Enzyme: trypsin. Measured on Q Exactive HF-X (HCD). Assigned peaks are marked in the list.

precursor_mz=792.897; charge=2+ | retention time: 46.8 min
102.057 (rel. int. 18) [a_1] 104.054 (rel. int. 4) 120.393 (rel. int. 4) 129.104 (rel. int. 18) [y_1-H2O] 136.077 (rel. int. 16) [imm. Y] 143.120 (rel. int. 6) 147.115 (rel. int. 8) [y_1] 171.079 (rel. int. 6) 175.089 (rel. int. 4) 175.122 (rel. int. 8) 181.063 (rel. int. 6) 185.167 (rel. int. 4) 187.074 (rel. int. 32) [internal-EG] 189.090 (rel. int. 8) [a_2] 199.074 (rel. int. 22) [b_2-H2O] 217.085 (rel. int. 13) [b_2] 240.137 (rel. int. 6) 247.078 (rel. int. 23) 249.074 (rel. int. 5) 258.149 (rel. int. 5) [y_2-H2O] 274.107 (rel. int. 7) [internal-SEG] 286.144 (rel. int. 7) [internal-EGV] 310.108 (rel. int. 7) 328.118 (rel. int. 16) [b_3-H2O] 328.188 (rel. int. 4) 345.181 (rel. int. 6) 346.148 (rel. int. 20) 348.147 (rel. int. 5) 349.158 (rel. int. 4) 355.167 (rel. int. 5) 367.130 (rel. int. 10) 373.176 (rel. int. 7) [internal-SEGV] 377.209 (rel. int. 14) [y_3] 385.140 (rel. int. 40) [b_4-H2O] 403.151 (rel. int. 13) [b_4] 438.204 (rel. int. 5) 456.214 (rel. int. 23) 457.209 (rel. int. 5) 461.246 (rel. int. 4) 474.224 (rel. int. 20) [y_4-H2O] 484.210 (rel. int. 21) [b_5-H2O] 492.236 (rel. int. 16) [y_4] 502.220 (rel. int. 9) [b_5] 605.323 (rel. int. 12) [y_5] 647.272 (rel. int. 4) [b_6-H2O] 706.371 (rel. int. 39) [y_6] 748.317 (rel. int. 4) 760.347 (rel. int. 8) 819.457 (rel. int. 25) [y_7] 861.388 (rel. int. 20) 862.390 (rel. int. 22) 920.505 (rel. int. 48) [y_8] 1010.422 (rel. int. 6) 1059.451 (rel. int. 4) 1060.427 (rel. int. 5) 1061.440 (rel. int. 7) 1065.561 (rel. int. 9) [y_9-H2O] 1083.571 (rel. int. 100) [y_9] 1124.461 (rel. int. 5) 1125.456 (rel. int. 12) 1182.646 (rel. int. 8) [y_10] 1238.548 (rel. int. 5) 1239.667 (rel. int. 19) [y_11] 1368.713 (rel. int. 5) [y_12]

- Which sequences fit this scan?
  ESEGVYTITLDTEK
Estimated confidence: secure

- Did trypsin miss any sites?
  None present.

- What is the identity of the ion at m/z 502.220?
  The ion b_5 gives the peak at m/z 502.220; it corresponds to the first 5 residues (ESEGV), charge 1+.

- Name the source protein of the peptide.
  Lactonase family protein (RAK27_01420, A0AAW9JP01, Carnobacterium maltaromaticum), residues 14 to 27.